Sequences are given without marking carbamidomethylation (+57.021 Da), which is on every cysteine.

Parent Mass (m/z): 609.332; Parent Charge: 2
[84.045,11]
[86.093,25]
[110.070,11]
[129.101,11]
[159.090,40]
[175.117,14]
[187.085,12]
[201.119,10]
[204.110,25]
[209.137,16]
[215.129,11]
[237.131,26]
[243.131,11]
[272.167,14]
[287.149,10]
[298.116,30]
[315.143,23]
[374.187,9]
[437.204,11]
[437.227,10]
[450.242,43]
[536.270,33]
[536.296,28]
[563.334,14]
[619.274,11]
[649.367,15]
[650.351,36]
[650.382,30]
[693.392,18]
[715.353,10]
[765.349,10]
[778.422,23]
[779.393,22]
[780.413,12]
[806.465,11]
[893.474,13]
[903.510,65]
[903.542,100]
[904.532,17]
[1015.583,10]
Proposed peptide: WQPLYLEIR, firm
Modified residues: none | Elemental formula: C59H88N14O14 | Monoisotopic mass: 1216.6604 Da | Cleavages seen: 4 of 8 | Source protein: Tyrosine-protein phosphatase non-receptor type 2 (PTPN2, P17706) | Position in protein: 18-26 | Organism: Homo sapiens | Measured neutral mass: 1216.649 Da
Peak annotations: 175.117 -> y1; 693.392 -> y5; 806.465 -> y6; 903.542 -> y7; 315.143 -> b2; 298.116 -> b2-NH3; 287.149 -> a2; 84.045 -> imm E-H2O; 86.093 -> imm L/I; 159.090 -> imm W

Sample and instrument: Derived from Homo sapiens. Recorded for this sample: strain: 585A1 induced pluripotent stem cell line; material: cells. Digestion enzyme: trypsin. These spectra were measured on TripleTOF 5600.